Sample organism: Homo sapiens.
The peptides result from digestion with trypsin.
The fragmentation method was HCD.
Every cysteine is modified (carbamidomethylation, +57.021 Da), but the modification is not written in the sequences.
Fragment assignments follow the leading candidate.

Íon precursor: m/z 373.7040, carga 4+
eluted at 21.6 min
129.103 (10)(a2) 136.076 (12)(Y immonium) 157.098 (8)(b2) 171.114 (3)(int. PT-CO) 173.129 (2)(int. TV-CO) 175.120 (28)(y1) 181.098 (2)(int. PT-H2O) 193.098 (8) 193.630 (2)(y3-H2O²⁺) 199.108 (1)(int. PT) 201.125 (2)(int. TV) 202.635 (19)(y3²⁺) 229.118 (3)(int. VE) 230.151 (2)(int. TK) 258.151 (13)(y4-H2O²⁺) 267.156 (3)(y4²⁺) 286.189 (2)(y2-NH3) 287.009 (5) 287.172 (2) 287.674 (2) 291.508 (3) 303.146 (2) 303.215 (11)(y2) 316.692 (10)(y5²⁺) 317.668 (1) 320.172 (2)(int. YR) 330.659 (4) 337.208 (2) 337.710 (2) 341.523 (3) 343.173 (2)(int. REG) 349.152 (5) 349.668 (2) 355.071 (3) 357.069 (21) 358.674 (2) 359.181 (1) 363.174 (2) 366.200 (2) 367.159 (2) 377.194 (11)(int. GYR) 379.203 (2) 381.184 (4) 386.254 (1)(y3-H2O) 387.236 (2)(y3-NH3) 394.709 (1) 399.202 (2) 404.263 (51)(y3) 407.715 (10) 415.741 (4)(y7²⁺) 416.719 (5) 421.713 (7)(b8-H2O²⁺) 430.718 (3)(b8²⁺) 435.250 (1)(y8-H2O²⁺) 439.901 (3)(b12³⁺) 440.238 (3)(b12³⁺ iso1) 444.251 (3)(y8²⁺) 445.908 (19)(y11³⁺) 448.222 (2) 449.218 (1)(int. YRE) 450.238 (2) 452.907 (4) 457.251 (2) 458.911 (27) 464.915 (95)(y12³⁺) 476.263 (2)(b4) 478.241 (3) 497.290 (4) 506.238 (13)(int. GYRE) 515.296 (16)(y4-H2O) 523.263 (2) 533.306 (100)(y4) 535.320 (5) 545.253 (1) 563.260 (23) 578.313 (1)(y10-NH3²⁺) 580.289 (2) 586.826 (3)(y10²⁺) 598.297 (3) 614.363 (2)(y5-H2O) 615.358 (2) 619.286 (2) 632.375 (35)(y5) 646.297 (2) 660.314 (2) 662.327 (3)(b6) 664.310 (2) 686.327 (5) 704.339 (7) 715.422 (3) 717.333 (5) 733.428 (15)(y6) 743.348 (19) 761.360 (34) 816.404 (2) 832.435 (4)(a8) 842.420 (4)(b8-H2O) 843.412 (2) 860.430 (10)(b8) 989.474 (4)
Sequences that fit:
1. VGYREGPTVETKR | confident, 99%
Modified residues: none
Elemental formula: C64H106N20O21
Monoisotopic mass: 1490.7841 Da
Error: +1.8 ppm
Explained intensity: 67%
From protein: Uncharacterized protein KIAA1143 (KIAA1143, Q96AT1)
Location: 25-37
Protein's organism: Homo sapiens
Precursor neutral mass: 1490.787 Da